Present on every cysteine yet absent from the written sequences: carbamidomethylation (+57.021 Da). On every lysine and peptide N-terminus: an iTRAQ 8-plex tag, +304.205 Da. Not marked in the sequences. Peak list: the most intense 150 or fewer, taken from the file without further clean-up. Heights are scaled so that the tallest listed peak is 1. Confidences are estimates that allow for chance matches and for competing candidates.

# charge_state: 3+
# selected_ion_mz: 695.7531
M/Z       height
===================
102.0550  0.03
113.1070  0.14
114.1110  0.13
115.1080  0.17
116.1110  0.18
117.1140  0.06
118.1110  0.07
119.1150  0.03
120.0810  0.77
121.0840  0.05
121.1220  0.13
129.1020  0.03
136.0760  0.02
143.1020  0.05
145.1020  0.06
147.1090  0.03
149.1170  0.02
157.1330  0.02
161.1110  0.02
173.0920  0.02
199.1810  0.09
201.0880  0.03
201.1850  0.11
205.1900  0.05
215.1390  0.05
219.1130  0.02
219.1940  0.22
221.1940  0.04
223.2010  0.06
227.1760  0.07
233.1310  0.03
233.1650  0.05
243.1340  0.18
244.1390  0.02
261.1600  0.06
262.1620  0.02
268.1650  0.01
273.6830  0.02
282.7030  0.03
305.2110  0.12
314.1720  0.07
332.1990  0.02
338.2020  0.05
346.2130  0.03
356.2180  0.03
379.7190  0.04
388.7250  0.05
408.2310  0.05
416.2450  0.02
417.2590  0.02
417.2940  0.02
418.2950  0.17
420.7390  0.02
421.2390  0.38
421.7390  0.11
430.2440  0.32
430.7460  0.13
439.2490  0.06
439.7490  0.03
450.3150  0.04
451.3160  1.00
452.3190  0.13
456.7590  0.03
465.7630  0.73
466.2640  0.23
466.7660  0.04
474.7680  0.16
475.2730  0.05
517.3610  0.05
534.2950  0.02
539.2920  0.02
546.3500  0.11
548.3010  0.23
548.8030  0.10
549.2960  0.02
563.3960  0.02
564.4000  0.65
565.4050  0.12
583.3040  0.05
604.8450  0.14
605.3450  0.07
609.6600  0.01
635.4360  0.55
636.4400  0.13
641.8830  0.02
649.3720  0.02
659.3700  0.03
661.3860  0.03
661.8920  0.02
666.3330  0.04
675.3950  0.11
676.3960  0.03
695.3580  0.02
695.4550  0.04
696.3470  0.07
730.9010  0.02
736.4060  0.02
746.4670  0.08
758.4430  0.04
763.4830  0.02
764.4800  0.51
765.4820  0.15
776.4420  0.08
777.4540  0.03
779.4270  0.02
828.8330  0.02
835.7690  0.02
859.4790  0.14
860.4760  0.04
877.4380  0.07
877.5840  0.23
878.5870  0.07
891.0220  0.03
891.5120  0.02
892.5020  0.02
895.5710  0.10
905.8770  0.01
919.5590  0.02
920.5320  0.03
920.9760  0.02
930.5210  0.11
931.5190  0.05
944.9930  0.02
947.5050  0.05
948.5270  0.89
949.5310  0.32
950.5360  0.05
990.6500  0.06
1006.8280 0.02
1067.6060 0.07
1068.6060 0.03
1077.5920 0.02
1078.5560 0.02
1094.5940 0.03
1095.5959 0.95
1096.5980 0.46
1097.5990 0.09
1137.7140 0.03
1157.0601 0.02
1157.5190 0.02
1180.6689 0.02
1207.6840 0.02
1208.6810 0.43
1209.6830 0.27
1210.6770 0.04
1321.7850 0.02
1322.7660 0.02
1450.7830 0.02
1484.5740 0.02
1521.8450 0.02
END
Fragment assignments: 451.3160 is y1; 1095.5959 is b7; 948.5270 is b6; 564.4000 is y2; 635.4360 is y3; 764.4800 is y4; 1096.5980 is b7 iso1; 1208.6810 is b8; 949.5310 is b6 iso1; 1209.6830 is b8 iso1; 116.1110 is tag reporter; 243.1340 is LE internal; 418.2950 is b1; 115.1080 is tag reporter; 765.4820 is y4 iso1; 113.1070 is tag reporter; 859.4790 is b5-H2O; 121.1220 is tag reporter; 114.1110 is tag reporter; 452.3190 is y1 iso1; 636.4400 is y3 iso1; 565.4050 is y2 iso1; 305.2110 is intact tag; 546.3500 is b2; 930.5210 is b6-H2O; 675.3950 is b3; 1097.5990 is b7 iso2; 199.1810 is LL-CO internal; 776.4420 is b4; 746.4670 is y4-H2O; 227.1760 is LL internal; 314.1720 is LEA internal; 1067.6060 is a7; 118.1110 is tag reporter; 117.1140 is tag reporter; 990.6500 is y6; 261.1600 is FL internal; 233.1650 is FL-CO internal; 215.1390 is LE-CO internal; 931.5190 is b6-H2O iso1; 950.5360 is b6 iso2; 1210.6770 is b8 iso2; 860.4760 is b5-H2O iso1; 201.0880 is EA internal; 119.1150 is tag reporter; 102.0550 is imm(E); 920.5320 is a6; 1137.7140 is y7; 356.2180 is LLE internal; 1068.6060 is a7 iso1; 676.3960 is b3 iso1; 282.7030 is y2^2; 173.0920 is TA internal; 219.1130 is AF internal; 262.1620 is FL internal iso1; 244.1390 is LE internal iso1; 1077.5920 is b7-H2O; 1521.8450 is b11
Ranked matches:
1. LQETTAFLLEALK: 99%
Modifications: only the fixed ones
Calculated mass: 2084.2343 Da
Precursor mass error: +1.5 ppm
Matched intensity: 61%
Species: Phaeodactylum tricornutum

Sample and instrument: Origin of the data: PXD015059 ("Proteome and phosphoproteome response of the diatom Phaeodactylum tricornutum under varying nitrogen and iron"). Derived from Phaeodactylum tricornutum. Proteolysis was carried out with trypsin. Recorded on LTQ Orbitrap Velos.